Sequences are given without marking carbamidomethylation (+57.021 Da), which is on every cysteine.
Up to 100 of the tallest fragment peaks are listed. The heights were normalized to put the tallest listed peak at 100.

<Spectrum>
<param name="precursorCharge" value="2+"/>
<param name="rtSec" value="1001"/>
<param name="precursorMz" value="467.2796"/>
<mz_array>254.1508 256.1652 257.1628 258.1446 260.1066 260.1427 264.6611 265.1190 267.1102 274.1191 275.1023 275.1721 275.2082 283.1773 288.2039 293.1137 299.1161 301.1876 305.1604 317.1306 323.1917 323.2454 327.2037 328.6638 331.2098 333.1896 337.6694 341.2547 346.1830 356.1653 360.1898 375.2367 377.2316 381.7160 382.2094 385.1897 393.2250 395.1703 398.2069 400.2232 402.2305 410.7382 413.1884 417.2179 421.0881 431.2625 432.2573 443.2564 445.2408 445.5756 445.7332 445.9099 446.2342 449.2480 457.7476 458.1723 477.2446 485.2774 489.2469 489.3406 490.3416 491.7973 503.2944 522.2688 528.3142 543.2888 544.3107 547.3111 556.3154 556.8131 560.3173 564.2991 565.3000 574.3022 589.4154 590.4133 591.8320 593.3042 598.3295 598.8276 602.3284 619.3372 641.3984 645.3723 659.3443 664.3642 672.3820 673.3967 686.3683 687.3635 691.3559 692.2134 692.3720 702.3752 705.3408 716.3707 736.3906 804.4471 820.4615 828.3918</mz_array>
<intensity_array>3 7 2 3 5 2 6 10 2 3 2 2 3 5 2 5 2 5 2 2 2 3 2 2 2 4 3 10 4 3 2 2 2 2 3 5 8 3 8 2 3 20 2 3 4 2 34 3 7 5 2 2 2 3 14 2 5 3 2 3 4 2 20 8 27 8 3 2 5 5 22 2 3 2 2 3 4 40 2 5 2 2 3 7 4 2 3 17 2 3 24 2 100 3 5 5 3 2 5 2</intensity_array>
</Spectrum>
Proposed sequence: LKVAEAFR 99%
PTMs: none
Elemental formula: C43H72N12O11
Calculated mass: 932.5444 Da
Mass error: +0.3 ppm
Share of listed intensity explained: 31%
Cleavages seen: 5 of 7
Protein: DNA-directed RNA polymerase subunit beta' (rpoC, Q1D7U2)
Taxon: Myxococcus xanthus
Measured neutral mass: 932.545 Da
Stretches of unproven order: A6-R8
Fragment assignments:
- 393.2250: y3
- 522.2688: y4
- 593.3042: y5
- 692.3720: y6
- 820.4615: y7
- 410.7382: y7^2
- 341.2547: b3
- 305.1604: y2-17
- 323.2454: b3-18
Apparently also in the isolation window: QMGIATVGR (2+), giving b2 260.1066, b3 317.1306, y3 331.2098, y4 432.2573, y5 503.2944, y7 673.3967

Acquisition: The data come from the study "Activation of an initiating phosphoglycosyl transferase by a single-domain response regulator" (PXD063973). Organism(s): Myxococcus xanthus DK 1622. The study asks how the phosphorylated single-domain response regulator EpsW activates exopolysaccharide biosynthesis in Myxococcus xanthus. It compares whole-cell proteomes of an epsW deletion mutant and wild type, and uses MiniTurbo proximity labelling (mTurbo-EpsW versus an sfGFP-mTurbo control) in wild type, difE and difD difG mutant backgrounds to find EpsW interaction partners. Experimental condition: strain: DK1622 background; material: cells. Proteins were proteolysed with trypsin. Data were collected with HCD fragmentation on Orbitrap Exploris 480.